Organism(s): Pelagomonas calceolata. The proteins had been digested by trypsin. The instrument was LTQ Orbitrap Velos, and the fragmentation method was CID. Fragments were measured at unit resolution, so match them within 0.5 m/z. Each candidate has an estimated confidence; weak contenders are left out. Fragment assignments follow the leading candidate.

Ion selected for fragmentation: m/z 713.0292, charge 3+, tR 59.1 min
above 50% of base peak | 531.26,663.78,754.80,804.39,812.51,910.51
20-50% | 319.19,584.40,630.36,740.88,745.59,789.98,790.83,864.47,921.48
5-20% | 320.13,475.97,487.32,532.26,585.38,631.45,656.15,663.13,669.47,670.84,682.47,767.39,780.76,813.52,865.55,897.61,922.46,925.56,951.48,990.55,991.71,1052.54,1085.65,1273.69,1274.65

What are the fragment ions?
319.19 (y3), 531.26 (y5), 532.26 (y5 M+1), 584.40 (b4), 585.38 (b4 M+1), 630.36 (y6), 631.45 (y6 M+1), 663.78 (y12^2), 669.47 (a5), 745.59 (b12-H2O^2), 754.80 (b12^2), 767.39 (y7), 804.39 (b13^2), 812.51 (b6), 813.52 (b6 M+1), 864.47 (y8), 865.55 (y8 M+1), 897.61 (a7), 921.48 (y9), 922.46 (y9 M+1), 925.56 (b7), 1052.54 (y10), 1085.65 (b8), 1273.69 (b10), 1274.65 (b10 M+1)

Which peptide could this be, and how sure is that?
(tmt)-SGPIIDLC(cam)MGPHVPDSGR
Match probability: 0.99
Alternatives: none

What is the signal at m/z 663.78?
The ion y12^2 gives the peak at m/z 663.78; it corresponds to the last 12 residues (LCMGPHVPDSGR), charge 2+.

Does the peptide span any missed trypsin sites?
None present.

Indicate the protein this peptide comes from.
Probable threonine--tRNA ligase, cytoplasmic (PCAL00307_LOCUS15775, A0A7S4EAD1), residues 285 to 302.

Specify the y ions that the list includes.
y3, y5, y6, y7, y8, y9, y10 and y12.